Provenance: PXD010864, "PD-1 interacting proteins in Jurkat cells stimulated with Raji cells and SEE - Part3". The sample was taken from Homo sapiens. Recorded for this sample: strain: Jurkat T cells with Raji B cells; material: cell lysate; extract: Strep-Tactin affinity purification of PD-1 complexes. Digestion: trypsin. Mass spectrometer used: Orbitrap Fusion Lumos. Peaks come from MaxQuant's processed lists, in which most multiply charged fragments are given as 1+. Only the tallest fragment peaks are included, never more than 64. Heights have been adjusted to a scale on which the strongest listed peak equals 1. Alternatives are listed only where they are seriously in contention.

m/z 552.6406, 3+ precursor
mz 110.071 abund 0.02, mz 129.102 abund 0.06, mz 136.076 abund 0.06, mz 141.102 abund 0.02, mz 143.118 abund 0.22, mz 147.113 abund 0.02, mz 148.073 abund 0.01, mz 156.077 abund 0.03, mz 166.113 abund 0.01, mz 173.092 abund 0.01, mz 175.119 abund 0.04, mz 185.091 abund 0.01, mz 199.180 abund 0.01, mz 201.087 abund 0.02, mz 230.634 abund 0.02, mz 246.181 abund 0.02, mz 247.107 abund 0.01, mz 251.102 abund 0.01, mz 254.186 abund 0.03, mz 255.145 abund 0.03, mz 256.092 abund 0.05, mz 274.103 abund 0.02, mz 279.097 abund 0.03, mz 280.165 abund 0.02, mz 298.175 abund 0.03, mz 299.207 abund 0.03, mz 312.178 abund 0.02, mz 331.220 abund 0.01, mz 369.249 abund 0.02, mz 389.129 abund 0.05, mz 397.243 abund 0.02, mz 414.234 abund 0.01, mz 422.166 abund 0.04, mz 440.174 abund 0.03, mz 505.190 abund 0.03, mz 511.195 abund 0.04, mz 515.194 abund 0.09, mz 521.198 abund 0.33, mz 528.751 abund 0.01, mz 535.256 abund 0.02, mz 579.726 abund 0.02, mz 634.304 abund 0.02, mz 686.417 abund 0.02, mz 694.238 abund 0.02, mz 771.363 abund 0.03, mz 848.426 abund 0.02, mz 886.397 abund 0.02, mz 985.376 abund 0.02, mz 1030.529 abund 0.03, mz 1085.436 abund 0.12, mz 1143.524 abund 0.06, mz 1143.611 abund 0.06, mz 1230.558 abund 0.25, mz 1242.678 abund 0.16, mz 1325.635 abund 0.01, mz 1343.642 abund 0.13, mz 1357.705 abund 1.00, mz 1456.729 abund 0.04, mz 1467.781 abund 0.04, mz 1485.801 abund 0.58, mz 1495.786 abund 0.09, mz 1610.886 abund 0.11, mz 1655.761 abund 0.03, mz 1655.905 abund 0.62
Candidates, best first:
1. [Carbamidomethyl]-LKDVLLQVDDERR, probability 45%
2. LK[Carbamidomethyl]DVLLQVDDERR, probability 40%
3. none of these, probability 15%
Positional isomers that this scan does not fully resolve.
Source protein: Myosin-9 (MYH9, P35579)
Protein positions: 1844-1856
Species: Homo sapiens
Ion assignments for the first candidate: 141.102 -> b2-H2O²⁺ | 143.118 -> a1 | 166.113 -> y2²⁺ | 175.119 -> y1 | 230.634 -> y3²⁺ | 299.207 -> b2 | 331.220 -> y2 | 414.234 -> b3 | 1030.529 -> y8 | 1143.611 -> y9 | 1242.678 -> y10 | 1357.705 -> y11 | 1467.781 -> y12-H2O | 1485.801 -> y12 | 1655.905 -> prec